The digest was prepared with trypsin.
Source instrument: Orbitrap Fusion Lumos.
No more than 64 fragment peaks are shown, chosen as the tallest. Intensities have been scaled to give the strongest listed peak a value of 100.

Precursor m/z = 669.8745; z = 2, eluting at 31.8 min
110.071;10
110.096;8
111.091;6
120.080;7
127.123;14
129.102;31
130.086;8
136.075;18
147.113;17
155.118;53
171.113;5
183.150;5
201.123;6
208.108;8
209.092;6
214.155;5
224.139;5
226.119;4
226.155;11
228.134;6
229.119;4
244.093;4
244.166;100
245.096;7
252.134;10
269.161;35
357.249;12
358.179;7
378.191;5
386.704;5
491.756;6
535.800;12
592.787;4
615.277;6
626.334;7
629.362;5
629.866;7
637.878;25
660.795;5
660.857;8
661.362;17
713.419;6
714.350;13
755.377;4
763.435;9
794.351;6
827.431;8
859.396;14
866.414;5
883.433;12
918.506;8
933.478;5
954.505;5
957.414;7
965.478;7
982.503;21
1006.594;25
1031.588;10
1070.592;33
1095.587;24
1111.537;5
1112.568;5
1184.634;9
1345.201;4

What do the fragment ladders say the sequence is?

The precursor at m/z 669.8745, charge 2+, has a neutral mass of 1337.734 Da.

y ions, from the C-terminus, starting at water plus a proton (19.018):
y1 147.113: +128.095 = K
y2 244.166: +97.053 = P
y3 357.249: +113.083 = L/I
y ion 713.419: +356.170 = an unread stretch
y ion 1070.592: +357.173 = an unread stretch
y ion 1184.634: +114.042 = N
How far from the last y ion to MH+? 154.11 = K with the terminal +26.02

b series, N-terminal end first, starting from the mass of a proton (1.007):
b1 155.118: +154.111 = K with the terminal +26.02
b2 269.161: +114.043 = N
b ion 626.334: +357.173 = an unread stretch
b ion 755.377: +129.043 = E
b ion 883.433: +128.056 = Q
b ion 982.503: +99.070 = V
b ion 1095.587: +113.084 = L/I
Spacing between the final b ion and MH+ minus water: 225.14 = perhaps K + P (order unknown)

The steps fix (+26.02)-KN(357.173 Da)EQVLPK, where a mass stands for residues that they leave open. Read L as L or I.

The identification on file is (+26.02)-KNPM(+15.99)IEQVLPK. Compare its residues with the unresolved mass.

357.173 Da is PM(+15.99)I, whose residues add up to 357.172.
Its calculated mass is 1337.738 Da, and the precursor gives 1337.734.

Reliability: probable
Peak identities: a1 = 127.123, y1-H2O = 129.102, y1-NH3 = 130.086, y1 = 147.113, b1 = 155.118, y2-H2O = 226.155, int QV = 228.134, y2 = 244.166, int PM(+15.99) = 245.096, b2-NH3 = 252.134, b2 = 269.161, y3 = 357.249, int PM(+15.99)I = 358.179, b6++ = 378.191, b8++ = 491.756, y9++ = 535.800, int PM(+15.99)IEQ = 615.277, b5 = 626.334, p-CH4SO++ = 637.878, p-NH3++ = 661.362, y6 = 713.419, int PM(+15.99)IEQV = 714.350, b6 = 755.377, b7-NH3 = 866.414, b7 = 883.433, b8-CH4SO = 918.506, a8 = 954.505, b8-NH3 = 965.478, b8 = 982.503, y9-CH4SO = 1006.594, b9-CH4SO = 1031.588, y9 = 1070.592, b9 = 1095.587, y10 = 1184.634